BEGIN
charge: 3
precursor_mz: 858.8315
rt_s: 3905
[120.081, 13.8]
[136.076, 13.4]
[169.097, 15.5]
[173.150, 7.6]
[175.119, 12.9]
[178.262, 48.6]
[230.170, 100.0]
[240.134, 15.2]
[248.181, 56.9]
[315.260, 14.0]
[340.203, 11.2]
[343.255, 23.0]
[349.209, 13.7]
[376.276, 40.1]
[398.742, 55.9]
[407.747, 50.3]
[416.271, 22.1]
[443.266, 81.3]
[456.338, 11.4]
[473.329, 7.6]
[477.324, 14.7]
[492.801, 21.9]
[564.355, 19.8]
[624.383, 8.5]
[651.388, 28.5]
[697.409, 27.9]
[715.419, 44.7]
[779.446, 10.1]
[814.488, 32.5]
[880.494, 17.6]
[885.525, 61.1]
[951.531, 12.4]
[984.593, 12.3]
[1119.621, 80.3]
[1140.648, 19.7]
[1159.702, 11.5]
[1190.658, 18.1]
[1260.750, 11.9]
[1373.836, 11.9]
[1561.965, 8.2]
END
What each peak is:
376.276  y1 +K(+229.16)
477.324  y2 +T
564.355  y3 +S
651.388  y4 +S
779.446  y5 +Q
880.494  y6 +T
951.531  y7 +A
1119.621  y9 +PA
1190.658  y10 +A
416.271  b2 +(+229.16)-SV
715.419  b5 +PTT
814.488  b6 +V
885.525  b7 +A
984.593  b8 +V
697.409  b5-H2O
1140.648  b10-H2O
169.097  internal AP
240.134  internal APA
230.170  intact tag
Best candidate: (+229.16)-SVPTTVAVSSLLAPAATQSSTK(+229.16), very strong
Mods: a TMT 6/10/11-plex tag on the N-terminus and a TMT 6/10/11-plex tag on K22 | Elemental formula: C107[13C]8H198N26[15N]2O37 | Monoisotopic mass: 2573.4682 Da | Precursor error: +1.7 ppm | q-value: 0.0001 | Source protein: RING-type E3 ubiquitin transferase (Znf598, A0A8C2MQG2) | Location: 562-583 | Neutral mass: 2573.473 Da

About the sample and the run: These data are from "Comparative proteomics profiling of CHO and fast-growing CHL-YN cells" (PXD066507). Sample origin: Cricetulus griseus. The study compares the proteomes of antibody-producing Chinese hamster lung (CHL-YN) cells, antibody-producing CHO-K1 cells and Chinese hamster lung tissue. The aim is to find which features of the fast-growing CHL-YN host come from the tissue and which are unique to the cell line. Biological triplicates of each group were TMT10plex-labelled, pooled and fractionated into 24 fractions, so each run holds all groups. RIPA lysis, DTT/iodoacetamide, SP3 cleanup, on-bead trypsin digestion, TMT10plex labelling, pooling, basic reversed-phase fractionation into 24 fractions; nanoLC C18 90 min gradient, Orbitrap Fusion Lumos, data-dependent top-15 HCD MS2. Cleaved with trypsin. Acquired on Orbitrap Fusion Lumos with HCD.